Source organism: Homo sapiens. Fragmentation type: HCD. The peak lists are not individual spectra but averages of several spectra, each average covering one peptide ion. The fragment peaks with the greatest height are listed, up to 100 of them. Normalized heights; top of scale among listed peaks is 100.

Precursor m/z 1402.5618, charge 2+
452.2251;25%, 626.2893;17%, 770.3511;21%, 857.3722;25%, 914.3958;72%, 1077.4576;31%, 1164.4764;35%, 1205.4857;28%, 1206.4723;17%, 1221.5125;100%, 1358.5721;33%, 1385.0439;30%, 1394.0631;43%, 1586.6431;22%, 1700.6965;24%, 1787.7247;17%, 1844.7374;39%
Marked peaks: [(1221.5125, "y13"), (914.3958, "y10"), (1844.7374, "y22"), (1358.5721, "y14"), (1077.4576, "y11"), (857.3722, "y9"), (452.2251, "y4"), (1700.6965, "y20"), (1586.6431, "y18"), (626.2893, "y6"), (1787.7247, "y21")]
Proposed sequence: GSSYGSGGGSYGSGGGGGGHGSYGSGSSSGGYR
Confidence: probable
Runners-up: nothing close
Modifications: none
Order not shown by the fragments: G1-Y11, G21-S22, S25-S27, G30-R33